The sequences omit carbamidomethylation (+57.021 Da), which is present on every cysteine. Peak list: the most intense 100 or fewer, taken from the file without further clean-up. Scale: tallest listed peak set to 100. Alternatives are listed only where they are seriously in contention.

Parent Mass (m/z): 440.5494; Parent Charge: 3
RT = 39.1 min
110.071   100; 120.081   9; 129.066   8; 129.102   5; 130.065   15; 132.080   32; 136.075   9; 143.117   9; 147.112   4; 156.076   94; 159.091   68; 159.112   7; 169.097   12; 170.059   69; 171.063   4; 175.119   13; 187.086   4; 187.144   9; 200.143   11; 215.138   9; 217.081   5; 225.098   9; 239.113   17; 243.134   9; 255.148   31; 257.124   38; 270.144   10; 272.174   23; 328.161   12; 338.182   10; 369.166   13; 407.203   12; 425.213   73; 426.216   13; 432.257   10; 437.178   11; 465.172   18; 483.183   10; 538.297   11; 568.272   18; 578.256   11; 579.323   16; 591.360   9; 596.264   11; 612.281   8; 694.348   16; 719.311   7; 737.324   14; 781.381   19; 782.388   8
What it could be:
1. WLEESHIPATH	secure
Molecular formula: C60H86N16O18 | Calculated mass: 1318.6306 Da | Explained intensity: 56% | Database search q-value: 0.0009 | From protein: Pregnancy zone protein (LOC506828, F1MJK3) | Location: 432-442 | Protein's organism: Bos taurus | Specificity: one end was not made by the enzyme
Fragment assignments: 110.071 -> imm(H) | 129.066 -> y2++ | 156.076 -> y1 | 159.091 -> imm(W) | 169.097 -> int(PA) | 215.138 -> int(LE-CO) | 217.081 -> int(ES) | 225.098 -> int(SH) | 239.113 -> y2-H2O | 243.134 -> int(LE) | 257.124 -> y2 | 270.144 -> int(PAT) | 272.174 -> a2 | 328.161 -> y3 | 338.182 -> y6++ | 407.203 -> y4-H2O | 425.213 -> y4 | 426.216 -> y4 13C | 483.183 -> int(EESH) | 538.297 -> y5

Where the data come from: The sample is from Bos taurus. The sample: strain: TBL20 (BL20 infected with Theileria annulata Hissar); material: extracellular vesicles from culture supernatant; treatment: Theileria annulata infection; time: 12 hours conditioning; medium: RPMI with 20% EV-depleted fetal calf serum; extract: ultracentrifugation EV pellet, tryptic digest. Proteolysis was carried out with trypsin. MS used: Q Exactive.